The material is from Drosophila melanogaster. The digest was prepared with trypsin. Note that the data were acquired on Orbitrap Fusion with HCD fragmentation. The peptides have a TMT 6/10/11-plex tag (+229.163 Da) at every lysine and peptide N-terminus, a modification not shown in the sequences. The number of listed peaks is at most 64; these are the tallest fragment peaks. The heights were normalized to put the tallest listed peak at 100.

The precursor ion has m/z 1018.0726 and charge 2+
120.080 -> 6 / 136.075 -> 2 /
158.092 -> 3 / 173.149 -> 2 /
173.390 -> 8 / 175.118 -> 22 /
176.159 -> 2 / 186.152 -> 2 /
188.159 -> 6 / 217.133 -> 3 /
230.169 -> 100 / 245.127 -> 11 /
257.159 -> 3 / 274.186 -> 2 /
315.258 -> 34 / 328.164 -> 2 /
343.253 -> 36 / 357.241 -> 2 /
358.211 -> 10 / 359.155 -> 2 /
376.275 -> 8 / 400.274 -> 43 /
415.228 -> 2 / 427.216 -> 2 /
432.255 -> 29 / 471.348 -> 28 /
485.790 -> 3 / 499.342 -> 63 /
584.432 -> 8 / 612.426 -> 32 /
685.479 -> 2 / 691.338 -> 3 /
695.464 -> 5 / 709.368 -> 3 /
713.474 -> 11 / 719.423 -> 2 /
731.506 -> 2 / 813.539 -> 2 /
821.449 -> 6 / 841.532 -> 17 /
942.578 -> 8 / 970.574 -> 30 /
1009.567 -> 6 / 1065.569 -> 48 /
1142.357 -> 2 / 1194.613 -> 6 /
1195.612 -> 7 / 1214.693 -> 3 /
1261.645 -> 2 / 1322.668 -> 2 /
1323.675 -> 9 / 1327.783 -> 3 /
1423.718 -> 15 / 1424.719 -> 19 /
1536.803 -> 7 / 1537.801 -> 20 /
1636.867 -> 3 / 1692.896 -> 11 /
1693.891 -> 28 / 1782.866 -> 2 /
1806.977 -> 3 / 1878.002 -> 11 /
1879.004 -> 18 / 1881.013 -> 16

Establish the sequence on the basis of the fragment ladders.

The precursor's neutral mass is 2034.131 Da, given m/z 1018.0726 and charge 2+.

The y ions, taken from the C-terminus, build up from water plus a proton (19.018):
y1 175.118: +156.100 = R
y2 274.186: +99.068 = V
y4 432.255: +158.069 = a gap, perhaps A + S, or G + T
y(n) 821.449: +389.194 = an unassigned stretch
y(n) 1065.569: +244.120 = a gap, perhaps F + P, or L/I + M
y(n) 1194.613: +129.044 = E
y(n) 1322.668: +128.055 = Q
y(n) 1423.718: +101.050 = T
y(n) 1536.803: +113.085 = L/I
y(n) 1692.896: +156.093 = a gap, perhaps R, or G + V
What is left from the last y ion to MH+: 342.24 = L/I with the terminal +229.16

b series, N-terminal end first, starting from the mass of a proton (1.007):
b1 343.253: +342.246 = L/I with the terminal +229.16
b2 400.274: +57.021 = G
b3 499.342: +99.068 = V
b4 612.426: +113.084 = L/I
b5 713.474: +101.048 = T
b6 841.532: +128.058 = Q
b7 970.574: +129.042 = E
b9 1214.693: +244.119 = a gap, perhaps F + P, or L/I + M
b10 1327.783: +113.090 = L/I

Joining the ladders at b 1327.783 and y 432.255: 276.11 = a gap, perhaps E + F

From these steps alone: LGVLTQE(244.119 Da)L(276.11 Da)(158.069 Da)VR. L = Leu or Ile.

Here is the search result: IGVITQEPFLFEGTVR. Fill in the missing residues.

- PF: calculated 244.121, observed 244.119
- FE: calculated 276.111, observed 276.11
- GT: calculated 158.069, observed 158.069
The whole peptide comes to 2034.135 Da, against 2034.131 measured.

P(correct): 99%
Annotation: 120.08 = immonium F, 158.09 = y1-17, 175.12 = y1, 217.13 = internal PF-28, 230.17 = whole tag, 245.13 = internal PF, 257.16 = y2-17, 274.19 = y2, 315.26 = a1, 343.25 = b1, 358.21 = y3-17, 359.16 = internal TQE, 400.27 = b2, 415.23 = y4-17, 432.26 = y4, 471.35 = a3, 499.34 = b3, 584.43 = a4, 612.43 = b4, 685.48 = a5, 691.34 = y6-17, 695.46 = b5-18, 713.47 = b5, 813.54 = a6, 821.45 = y7, 841.53 = b6, 942.58 = a7, 970.57 = b7, 1009.57 = prec-17^2+, 1065.57 = y9, 1194.61 = y10, 1195.61 = y10 isotope, 1214.69 = b9, 1322.67 = y11, 1327.78 = b10, 1423.72 = y12, 1424.72 = y12 isotope, 1536.80 = y13, 1692.90 = y15